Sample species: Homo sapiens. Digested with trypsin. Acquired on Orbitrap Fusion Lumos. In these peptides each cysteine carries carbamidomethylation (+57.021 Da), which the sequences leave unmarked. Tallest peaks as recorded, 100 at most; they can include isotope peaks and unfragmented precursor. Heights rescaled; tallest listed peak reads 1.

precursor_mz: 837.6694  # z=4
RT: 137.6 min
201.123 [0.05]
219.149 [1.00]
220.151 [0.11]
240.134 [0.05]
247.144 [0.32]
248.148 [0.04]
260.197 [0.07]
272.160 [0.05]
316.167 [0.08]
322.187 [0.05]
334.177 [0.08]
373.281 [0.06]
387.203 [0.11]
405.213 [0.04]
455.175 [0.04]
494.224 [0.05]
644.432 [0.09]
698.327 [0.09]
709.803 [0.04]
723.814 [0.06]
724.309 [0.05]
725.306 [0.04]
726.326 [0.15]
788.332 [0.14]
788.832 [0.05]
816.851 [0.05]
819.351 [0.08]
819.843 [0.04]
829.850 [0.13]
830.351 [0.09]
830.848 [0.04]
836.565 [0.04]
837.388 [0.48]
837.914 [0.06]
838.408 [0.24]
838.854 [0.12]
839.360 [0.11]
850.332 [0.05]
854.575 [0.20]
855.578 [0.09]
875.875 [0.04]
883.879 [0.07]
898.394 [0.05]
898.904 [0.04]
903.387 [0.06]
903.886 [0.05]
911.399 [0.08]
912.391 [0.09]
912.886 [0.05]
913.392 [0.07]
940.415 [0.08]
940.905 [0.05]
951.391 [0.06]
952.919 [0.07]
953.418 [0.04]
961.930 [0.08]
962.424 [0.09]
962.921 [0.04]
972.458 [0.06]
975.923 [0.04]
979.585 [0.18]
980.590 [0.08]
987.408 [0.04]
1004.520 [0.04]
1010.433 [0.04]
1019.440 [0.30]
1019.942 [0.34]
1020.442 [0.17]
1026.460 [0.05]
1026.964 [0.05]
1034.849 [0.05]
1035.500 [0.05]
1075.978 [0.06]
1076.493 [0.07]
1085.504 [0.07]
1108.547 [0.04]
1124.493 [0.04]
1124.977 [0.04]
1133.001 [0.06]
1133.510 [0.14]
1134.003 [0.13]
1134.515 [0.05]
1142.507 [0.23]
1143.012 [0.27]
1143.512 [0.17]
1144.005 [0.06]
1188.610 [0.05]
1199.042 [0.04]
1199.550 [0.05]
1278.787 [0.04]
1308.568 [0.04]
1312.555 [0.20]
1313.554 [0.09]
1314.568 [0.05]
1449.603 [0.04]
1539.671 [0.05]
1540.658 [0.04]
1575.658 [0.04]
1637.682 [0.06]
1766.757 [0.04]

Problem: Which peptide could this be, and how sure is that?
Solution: FVSAIEGMHPNQEDHETFVDIN(-nh3)PLTGIILK (fairly confident)

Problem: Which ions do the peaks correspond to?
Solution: 219.149 = a2, 220.151 = a2 13C, 247.144 = b2, 248.148 = b2 13C, 260.197 = y2, 272.160 = int(SAI), 316.167 = b3-H2O, 334.177 = b3, 373.281 = y3, 387.203 = b4-H2O, 405.213 = b4, 644.432 = y6, 854.575 = y8, 855.578 = y8 13C, 911.399 = b16++, 952.919 = b17-H2O++, 953.418 = b17-H2O++ 13C, 961.930 = b17++, 962.424 = b17++ 13C, 962.921 = b17++ 13C2, 972.458 = b9, 1026.460 = b18-H2O++, 1026.964 = b18-H2O++ 13C, 1075.978 = b19-H2O++, 1133.510 = b20-H2O++, 1134.003 = b20-H2O++ 13C, 1142.507 = b20++, 1143.012 = b20++ 13C, 1143.512 = b20++ 13C2, 1144.005 = b20++ 13C3, 1188.610 = y21++, 1199.042 = b21++, 1199.550 = b21++ 13C, 1278.787 = y12

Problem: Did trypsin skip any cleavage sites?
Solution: None present.